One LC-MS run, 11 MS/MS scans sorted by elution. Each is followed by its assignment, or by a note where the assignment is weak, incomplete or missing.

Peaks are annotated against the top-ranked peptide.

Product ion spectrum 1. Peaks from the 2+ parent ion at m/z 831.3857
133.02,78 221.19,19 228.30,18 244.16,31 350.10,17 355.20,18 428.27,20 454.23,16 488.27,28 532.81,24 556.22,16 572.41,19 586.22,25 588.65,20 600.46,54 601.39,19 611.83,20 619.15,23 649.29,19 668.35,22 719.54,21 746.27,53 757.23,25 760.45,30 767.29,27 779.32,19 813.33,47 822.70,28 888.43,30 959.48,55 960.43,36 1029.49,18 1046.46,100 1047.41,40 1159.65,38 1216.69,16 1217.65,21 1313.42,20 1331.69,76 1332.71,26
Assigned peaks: 244.16 (y2) | 428.27 (b4-18) | 600.46 (y6) | 601.39 (y6 iso1) | 746.27 (y14^2+) | 760.45 (y7) | 822.70 (precursor-18^2+) | 888.43 (y8) | 959.48 (y9) | 960.43 (y9 iso1) | 1029.49 (y10-17) | 1046.46 (y10) | 1047.41 (y10 iso1) | 1159.65 (y11) | 1216.69 (y12) | 1331.69 (y13) | 1332.71 (y13 iso1)
Rank 1: GLC(+57.02)N(+0.98)GLSAQC(+57.02)PASTPK, probability 95%
Explained intensity: 54%

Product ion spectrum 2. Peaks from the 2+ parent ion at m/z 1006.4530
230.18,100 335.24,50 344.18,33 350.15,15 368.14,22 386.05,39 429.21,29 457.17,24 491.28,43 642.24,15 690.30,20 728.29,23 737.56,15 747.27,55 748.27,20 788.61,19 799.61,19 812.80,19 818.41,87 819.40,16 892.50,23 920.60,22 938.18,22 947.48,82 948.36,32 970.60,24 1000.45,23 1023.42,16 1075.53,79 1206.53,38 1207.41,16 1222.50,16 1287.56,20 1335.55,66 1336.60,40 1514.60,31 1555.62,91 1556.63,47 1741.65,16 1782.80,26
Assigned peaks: 230.18 (b2) | 335.24 (y2) | 344.18 (b3) | 429.21 (a4) | 457.17 (b4) | 491.28 (y4) | 690.30 (y6) | 747.27 (y7) | 748.27 (y7 iso1) | 818.41 (y8) | 819.40 (y8 iso1) | 947.48 (y9) | 948.36 (y9 iso1) | 1075.53 (y10) | 1206.53 (y11) | 1207.41 (y11 iso1) | 1555.62 (y13) | 1556.63 (y13 iso1) | 1782.80 (y15)
Rank 1: TQNIYE(+57.02)MQEAGAQGVC(+57.02)R, probability 50% / none of these, probability 50%

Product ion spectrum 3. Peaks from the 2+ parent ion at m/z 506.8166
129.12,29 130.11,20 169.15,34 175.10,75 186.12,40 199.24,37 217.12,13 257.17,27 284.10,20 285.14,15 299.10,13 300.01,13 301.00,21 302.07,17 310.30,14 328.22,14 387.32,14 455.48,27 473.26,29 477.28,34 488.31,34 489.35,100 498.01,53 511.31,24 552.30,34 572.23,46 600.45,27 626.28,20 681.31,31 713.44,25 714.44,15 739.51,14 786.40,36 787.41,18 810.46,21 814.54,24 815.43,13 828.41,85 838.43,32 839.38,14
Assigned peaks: 175.10 (y1) | 199.24 (b1) | 257.17 (y2-17) | 387.32 (y3) | 498.01 (precursor-18^2+) | 600.45 (y5) | 626.28 (b5) | 713.44 (y6) | 714.44 (y6 iso1) | 739.51 (b6) | 814.54 (y7) | 815.43 (y7 iso1) | 838.43 (b7) | 839.38 (b7 iso1)
Rank 1: (+42.01)-RTLNVIVR, probability 75% / none of these, probability 25%

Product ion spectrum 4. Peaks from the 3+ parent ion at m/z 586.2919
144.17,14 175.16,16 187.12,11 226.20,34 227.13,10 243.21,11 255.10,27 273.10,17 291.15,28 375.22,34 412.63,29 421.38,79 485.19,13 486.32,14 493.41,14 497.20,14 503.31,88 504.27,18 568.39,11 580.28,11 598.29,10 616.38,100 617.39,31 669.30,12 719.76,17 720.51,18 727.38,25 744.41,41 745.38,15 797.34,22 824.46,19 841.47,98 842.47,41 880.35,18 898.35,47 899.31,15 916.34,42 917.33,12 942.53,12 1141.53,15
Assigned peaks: 175.16 (y1) | 291.15 (a2) | 375.22 (y3) | 421.38 (y7^2+) | 485.19 (y4-18) | 486.32 (y4-17) | 503.31 (y4) | 504.27 (y4 iso1) | 580.28 (precursor-18^3+) | 598.29 (y5-18) | 616.38 (y5) | 617.39 (y5 iso1) | 669.30 (b6-18) | 719.76 (y13^2+) | 727.38 (y6-17) | 744.41 (y6) | 745.38 (y6 iso1) | 797.34 (b7-18) | 824.46 (y7-17) | 841.47 (y7) | 842.47 (y7 iso1) | 898.35 (b8-18) | 899.31 (b8-18 iso1) | 916.34 (b8) | 917.33 (b8 iso1) | 942.53 (y8) | 1141.53 (b10)
Rank 1: (+42.01)-EFGSHSQTPQIQSIR, probability 60% / none of these, probability 40%

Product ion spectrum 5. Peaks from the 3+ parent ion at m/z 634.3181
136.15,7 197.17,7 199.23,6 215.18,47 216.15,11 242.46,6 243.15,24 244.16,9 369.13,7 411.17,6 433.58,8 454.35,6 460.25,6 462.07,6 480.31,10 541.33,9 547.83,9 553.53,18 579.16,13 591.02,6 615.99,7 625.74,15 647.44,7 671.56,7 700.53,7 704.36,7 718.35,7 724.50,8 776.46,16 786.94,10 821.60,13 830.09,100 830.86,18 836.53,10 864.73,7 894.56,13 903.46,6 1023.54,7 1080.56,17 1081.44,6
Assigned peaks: no ion series assigned
Rank 1: no reliable match

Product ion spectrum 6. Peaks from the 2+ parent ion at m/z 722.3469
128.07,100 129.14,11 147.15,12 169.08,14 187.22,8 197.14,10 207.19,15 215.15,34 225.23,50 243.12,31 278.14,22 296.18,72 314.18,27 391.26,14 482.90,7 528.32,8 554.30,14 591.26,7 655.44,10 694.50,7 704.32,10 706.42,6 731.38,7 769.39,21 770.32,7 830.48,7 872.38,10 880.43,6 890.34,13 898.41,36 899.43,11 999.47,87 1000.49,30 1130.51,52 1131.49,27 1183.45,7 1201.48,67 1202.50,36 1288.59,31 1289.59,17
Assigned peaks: 128.07 (a1) | 147.15 (y1) | 215.15 (a2) | 225.23 (b2-18) | 243.12 (b2) | 278.14 (y2) | 296.18 (b3-18) | 314.18 (b3) | 391.26 (y3) | 528.32 (b5-18) | 554.30 (y4) | 655.44 (y5) | 769.39 (y6) | 770.32 (y6 iso1) | 872.38 (b8-18) | 880.43 (y7-18) | 890.34 (b8) | 898.41 (y7) | 899.43 (y7 iso1) | 999.47 (y8) | 1000.49 (y8 iso1) | 1130.51 (y9) | 1131.49 (y9 iso1) | 1183.45 (y10-18) | 1201.48 (y10) | 1202.50 (y10 iso1) | 1288.59 (y11) | 1289.59 (y11 iso1)
Rank 1: (+42.01)-LSAMTENTYLMK, probability 80% / none of these, probability 20%

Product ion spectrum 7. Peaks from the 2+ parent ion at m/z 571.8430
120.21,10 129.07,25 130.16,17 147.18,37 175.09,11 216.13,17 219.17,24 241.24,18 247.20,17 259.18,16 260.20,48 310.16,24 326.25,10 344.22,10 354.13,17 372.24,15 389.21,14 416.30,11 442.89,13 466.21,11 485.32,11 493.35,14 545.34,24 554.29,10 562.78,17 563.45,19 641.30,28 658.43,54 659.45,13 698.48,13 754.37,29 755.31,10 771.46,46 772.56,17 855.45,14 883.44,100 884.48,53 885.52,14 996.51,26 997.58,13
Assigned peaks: 129.07 (y1-18) | 147.18 (y1) | 216.13 (a2) | 260.20 (y2) | 344.22 (a3) | 354.13 (b3-18) | 372.24 (b3 or y3-17) | 389.21 (y3) | 485.32 (b4) | 545.34 (y4) | 562.78 (precursor-18^2+) | 658.43 (y5) | 659.45 (y5 iso1) | 754.37 (b6) | 755.31 (b6 iso1) | 771.46 (y6) | 772.56 (y6 iso1) | 855.45 (a7) | 883.44 (b7) | 884.48 (b7 iso1) | 996.51 (b8) | 997.58 (b8 iso1)
Rank 1: NEKLLRELK, probability 70% / none of these, probability 30%

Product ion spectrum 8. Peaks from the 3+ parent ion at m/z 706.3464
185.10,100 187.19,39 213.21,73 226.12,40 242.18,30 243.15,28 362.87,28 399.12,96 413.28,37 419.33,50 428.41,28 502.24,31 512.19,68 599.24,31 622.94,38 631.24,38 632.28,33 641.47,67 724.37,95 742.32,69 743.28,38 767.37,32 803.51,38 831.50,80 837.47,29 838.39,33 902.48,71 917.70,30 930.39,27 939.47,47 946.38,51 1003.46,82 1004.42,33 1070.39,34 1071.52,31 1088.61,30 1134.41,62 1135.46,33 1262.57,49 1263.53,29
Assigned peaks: 185.10 (a2) | 213.21 (b2) | 362.87 (b7-18^2+) | 399.12 (b4) | 413.28 (y3) | 428.41 (b8^2+) | 502.24 (y9^2+) | 512.19 (b5) | 599.24 (b11-18^2+) | 631.24 (y5) | 641.47 (b6) | 724.37 (b7-18) | 742.32 (b7) | 743.28 (b7 iso1) | 803.51 (y14^2+) | 831.50 (y7) | 837.47 (b8-18) | 902.48 (y8) | 917.70 (y16^2+) | 1003.46 (y9) | 1004.42 (y9 iso1) | 1134.41 (y10) | 1135.46 (y10 iso1) | 1262.57 (y11) | 1263.53 (y11 iso1)
Rank 1: (+26.02)-VSADLETIQMTASLAM(+15.99)HEK, probability 80% / none of these, probability 20%

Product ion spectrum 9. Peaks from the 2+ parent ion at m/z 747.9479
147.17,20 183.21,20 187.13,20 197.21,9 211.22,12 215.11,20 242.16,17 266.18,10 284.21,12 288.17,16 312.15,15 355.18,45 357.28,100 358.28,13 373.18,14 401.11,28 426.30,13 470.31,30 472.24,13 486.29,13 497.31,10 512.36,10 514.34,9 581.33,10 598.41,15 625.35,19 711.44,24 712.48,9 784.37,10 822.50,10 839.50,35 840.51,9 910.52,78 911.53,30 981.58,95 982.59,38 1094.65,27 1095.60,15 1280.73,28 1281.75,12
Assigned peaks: 147.17 (y1) | 187.13 (a2) | 197.21 (b2-18) | 215.11 (b2) | 242.16 (y2-18) | 312.15 (b3-18) | 357.28 (y3) | 358.28 (y3 iso1) | 373.18 (a4) | 401.11 (b4) | 470.31 (y4) | 486.29 (a5) | 514.34 (b5) | 581.33 (y5-17) | 598.41 (y5) | 711.44 (y6) | 712.48 (y6 iso1) | 784.37 (b8) | 822.50 (y7-17) | 839.50 (y7) | 840.51 (y7 iso1) | 910.52 (y8) | 911.53 (y8 iso1) | 981.58 (y9) | 982.59 (y9 iso1) | 1094.65 (y10) | 1095.60 (y10 iso1) | 1280.73 (y12) | 1281.75 (y12 iso1)
Rank 1: LTS(+27.99)ALAAQLQIPIK, probability 80% / none of these, probability 20%

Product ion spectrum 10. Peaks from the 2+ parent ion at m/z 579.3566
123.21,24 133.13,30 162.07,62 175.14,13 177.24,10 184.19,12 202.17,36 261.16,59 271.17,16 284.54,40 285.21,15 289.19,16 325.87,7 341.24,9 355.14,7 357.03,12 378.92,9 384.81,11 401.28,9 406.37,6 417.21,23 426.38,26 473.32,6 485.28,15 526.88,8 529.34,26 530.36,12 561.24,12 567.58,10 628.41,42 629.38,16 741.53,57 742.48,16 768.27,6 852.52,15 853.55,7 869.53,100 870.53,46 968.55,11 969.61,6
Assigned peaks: 162.07 (a1) | 175.14 (y1) | 261.16 (a2) | 271.17 (b2-18 or y2-17) | 289.19 (b2) | 401.28 (y3) | 417.21 (b3) | 529.34 (y4) | 530.36 (b4) | 628.41 (y5) | 741.53 (y6) | 742.48 (y6 iso1) | 852.52 (b7-18 or y7-17) | 869.53 (y7) | 968.55 (y8) | 969.61 (y8 iso1)
Rank 1: (+42.01)-FVQLVQLLR, probability 80% / none of these, probability 20%

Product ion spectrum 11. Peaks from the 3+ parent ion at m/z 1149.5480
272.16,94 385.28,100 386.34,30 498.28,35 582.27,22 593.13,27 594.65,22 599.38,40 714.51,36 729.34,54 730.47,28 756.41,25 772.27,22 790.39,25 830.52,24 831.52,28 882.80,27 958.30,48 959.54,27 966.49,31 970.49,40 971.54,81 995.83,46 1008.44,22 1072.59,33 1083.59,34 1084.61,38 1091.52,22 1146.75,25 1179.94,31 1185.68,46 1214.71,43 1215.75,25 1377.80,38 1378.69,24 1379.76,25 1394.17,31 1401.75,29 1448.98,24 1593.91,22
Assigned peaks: 272.16 (y2) | 385.28 (y3) | 386.34 (y3 iso1) | 498.28 (y4) | 582.27 (y5-17) | 593.13 (b5) | 599.38 (y5) | 756.41 (b6) | 971.54 (y9) | 1083.59 (y21^2+) | 1084.61 (y10) | 1378.69 (y12) | 1379.76 (b25-18^2+) | 1593.91 (y15)
Rank 1: AFQMDYYYTPLM(+15.99)IGAAGSAYMIN(+0.98)DAATILPR isolated at M+1, probability 40% / AFQMDYYYTPLM(+15.99)IGAAGSAYMINDAATILPR isolated at M+2, probability 35% / AFQM(+15.99)DYYYTPLMIGAAGSAYMINDAATILPR isolated at M+2, probability 15%

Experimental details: The sample was prepared from Danio rerio. Embryos dissociated with collagenase I; exosomes isolated from supernatant by ultracentrifugation; GFP-trap enrichment; nanoLC C18 100 min gradient on Orbitrap Fusion, HCD with ion trap MS2. Recorded for this sample: material: extracellular vesicles. Enzyme used for proteolysis: trypsin. Instrument: LTQ Orbitrap (fragmentation by HCD). Fragment tolerance: 0.5 m/z.